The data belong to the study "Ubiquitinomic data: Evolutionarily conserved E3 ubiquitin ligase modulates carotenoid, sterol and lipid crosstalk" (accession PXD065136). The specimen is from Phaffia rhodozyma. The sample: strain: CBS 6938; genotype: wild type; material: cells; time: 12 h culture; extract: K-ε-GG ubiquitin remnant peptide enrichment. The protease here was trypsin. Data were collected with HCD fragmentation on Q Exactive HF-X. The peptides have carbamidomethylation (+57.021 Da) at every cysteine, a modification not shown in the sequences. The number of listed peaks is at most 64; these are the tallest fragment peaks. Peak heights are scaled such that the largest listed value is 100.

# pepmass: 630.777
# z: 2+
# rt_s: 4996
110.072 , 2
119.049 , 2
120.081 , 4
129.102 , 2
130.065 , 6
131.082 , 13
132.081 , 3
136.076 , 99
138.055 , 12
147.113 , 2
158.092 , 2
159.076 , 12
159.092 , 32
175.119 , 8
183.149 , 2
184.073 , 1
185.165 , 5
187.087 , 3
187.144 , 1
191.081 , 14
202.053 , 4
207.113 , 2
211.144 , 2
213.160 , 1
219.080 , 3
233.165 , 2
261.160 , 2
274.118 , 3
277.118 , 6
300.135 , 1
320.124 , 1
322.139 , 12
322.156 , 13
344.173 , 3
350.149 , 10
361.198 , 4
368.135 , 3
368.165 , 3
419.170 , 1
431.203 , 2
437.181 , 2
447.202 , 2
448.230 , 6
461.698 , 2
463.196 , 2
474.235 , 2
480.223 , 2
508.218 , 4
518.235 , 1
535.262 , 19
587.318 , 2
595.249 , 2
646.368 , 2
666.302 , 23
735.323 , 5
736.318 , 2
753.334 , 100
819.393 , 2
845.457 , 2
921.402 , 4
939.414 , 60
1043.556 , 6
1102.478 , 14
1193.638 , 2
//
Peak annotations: a2 at 131.082; Imm-Y at 136.076; y1-NH3 at 158.092; b2 at 159.076; Imm-W at 159.092; y1 at 175.119; SM internal at 219.080; WS internal at 274.118; b3 at 322.139; YW-CO internal at 322.156; y2-NH3 at 344.173; YW internal at 350.149; y2 at 361.198; y6-H2O²⁺ at 368.165; YWS-H2O internal at 419.170; y3-NH3 at 431.203; YWS internal at 437.181; y3 at 448.230; y7-NH3²⁺ at 461.698; a4 at 480.223; b4 at 508.218; y4-NH3 at 518.235; y4 at 535.262; b5 at 595.249; y5 at 666.302; y6-H2O at 735.323; y6 at 753.334; y7-H2O at 921.402; y7 at 939.414; y8 at 1102.478
Candidate peptides:
* SAYWSMSSWR, probability 99%
Chemical formula: C57H77N15O16S
Monoisotopic mass: 1259.5393 Da
Cleavages seen: 8 of 9
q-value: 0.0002
Protein match: NADH-dehydrogenase (Ubiquinone) (A0A0F7SRV2)
Protein positions: 465-474
Precursor neutral mass: 1259.539 Da
Residues whose order the peaks leave open: S1-A2